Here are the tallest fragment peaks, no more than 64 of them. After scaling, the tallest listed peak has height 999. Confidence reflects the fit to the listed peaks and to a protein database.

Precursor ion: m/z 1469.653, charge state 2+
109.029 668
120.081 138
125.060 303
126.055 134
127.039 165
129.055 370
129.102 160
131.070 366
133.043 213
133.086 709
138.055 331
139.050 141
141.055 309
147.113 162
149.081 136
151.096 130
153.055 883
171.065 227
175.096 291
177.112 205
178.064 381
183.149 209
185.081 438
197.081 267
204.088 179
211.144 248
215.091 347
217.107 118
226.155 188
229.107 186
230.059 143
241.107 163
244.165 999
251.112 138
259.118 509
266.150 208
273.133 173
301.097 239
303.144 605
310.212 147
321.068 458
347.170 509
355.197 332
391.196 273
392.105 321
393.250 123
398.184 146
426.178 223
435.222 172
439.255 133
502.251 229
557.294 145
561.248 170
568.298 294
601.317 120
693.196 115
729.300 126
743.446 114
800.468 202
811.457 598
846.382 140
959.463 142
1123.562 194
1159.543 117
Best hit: C(+57.02)C(+57.02)AEGDPPAC(+57.02)YGTVLAEFQ(+0.98)PLVEEPK
Assignment confidence: 0.75
Also possible: something unlisted [0.25]
Fragment matches: 120.081 imm. F; 129.102 y1-18; 133.043 a1; 147.113 y1; 226.155 y2-18; 244.165 y2; 266.150 int(PPA); 310.212 int(PLV); 321.068 b2; 355.197 y3-18; 392.105 b3; 426.178 int(PPAC(+57.02)); 439.255 int(Q(+0.98)PLV); 502.251 y4; 568.298 int(PLVEE); 601.317 y5; 693.196 b6; 811.457 y7; 1123.562 y20(2+)

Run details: Organism: Rattus norvegicus. Sample conditions: method: nanoLC-MS/MS, data-dependent acquisition, label-free. Digestion of the proteins employed trypsin.